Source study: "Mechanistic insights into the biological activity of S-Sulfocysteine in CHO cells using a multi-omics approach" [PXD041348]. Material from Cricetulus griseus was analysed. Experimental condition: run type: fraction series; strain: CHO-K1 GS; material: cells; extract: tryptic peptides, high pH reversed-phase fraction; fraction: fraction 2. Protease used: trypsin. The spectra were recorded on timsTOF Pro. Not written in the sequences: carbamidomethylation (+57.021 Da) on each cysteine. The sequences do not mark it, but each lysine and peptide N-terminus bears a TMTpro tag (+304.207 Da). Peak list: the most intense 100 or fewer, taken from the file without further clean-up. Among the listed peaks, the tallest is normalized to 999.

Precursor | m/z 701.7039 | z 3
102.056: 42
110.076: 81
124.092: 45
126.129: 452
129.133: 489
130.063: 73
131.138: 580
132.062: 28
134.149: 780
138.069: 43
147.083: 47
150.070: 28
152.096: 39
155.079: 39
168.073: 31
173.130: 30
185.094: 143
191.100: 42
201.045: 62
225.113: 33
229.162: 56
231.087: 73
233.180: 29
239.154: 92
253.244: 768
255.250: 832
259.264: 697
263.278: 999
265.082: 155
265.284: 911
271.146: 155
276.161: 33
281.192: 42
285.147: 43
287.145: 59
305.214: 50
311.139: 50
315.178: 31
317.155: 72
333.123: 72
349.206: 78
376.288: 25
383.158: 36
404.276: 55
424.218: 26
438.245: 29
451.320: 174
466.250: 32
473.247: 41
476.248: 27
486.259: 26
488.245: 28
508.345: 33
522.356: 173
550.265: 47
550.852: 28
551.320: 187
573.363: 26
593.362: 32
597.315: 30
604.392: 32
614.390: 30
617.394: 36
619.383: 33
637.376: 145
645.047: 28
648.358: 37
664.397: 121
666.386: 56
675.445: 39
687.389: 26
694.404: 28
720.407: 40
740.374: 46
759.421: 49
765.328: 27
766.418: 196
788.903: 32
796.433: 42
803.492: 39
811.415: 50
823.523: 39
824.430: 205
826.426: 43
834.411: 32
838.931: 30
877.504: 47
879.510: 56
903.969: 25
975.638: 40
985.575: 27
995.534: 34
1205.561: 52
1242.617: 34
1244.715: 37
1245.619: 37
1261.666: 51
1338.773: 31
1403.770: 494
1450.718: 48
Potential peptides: {"VM[Oxidation]ICPDTSLEDAK": 0.90}
Elemental formula: C77[13C]14H153N17[15N]4O30S2
Mass error: +0.7 ppm
Intensity explained: 32%
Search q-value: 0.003
Protein: protein deglycase (Park7, G3IEU2)
Location: 50-62
Peptide ends: one end was not made by the enzyme
Order not fixed by the main ion series: P5-S8
Fragment assignments: [(134.149, "tag reporter"), (131.138, "tag reporter"), (129.133, "tag reporter"), (126.129, "tag reporter"), (824.430, "b4"), (766.418, "y4"), (551.320, "b2"), (451.320, "y1"), (522.356, "y2"), (637.376, "y3"), (664.397, "b3"), (879.510, "y5"), (404.276, "b1"), (1261.666, "y9-H2O"), (305.214, "whole tag"), (796.433, "a4"), (102.056, "Imm-E"), (619.383, "y3-H2O"), (376.288, "a1")]